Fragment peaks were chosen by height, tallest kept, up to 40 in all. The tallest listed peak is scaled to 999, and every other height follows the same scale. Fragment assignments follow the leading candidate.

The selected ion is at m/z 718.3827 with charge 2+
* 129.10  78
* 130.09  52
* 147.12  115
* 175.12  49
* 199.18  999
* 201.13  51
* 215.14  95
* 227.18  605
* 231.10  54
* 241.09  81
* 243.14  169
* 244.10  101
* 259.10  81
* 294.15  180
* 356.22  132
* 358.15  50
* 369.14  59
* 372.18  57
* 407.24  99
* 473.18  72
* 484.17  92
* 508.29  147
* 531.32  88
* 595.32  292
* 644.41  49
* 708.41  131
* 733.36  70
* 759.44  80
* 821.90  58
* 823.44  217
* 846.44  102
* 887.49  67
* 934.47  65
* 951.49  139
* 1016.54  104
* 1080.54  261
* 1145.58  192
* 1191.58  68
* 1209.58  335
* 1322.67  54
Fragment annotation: 129.10: y1-H2O; 130.09: y1-NH3; 147.12: y1; 199.18: a2; 201.13: internal LS; 215.14: internal TL; 227.18: b2; 231.10: internal EE-CO; 241.09: internal EE-H2O; 243.14: internal LE; 244.10: internal QD; 259.10: internal EE; 294.15: y2; 356.22: b3; 372.18: internal LEE; 407.24: y3; 508.29: y4; 531.32: y5-CH4SO; 595.32: y5; 708.41: y6; 759.44: y7-CH4SO; 823.44: y7; 887.49: y8-CH4SO; 934.47: y8-NH3; 951.49: y8; 1016.54: y9-CH4SO; 1080.54: y9; 1145.58: y10-CH4SO; 1191.58: y10-H2O; 1209.58: y10; 1322.67: y11
Best match: ILEEQDLSTLM(ox)K
Estimated probability: 99%
PTMs: oxidation on M11
Calculated monoisotopic mass: 1434.7276 Da
Matched intensity: 90%
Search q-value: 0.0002
From protein: Bacteriocin transport accessory protein (BTBSAS_310005, A0A2X0S3K6)
Residues: 38-49

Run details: The sample: material: bacterial cells; medium: meat simulation medium; time: exponential growth phase. Enzymatic digestion was performed using trypsin. Data were collected with HCD fragmentation on Q Exactive HF-X.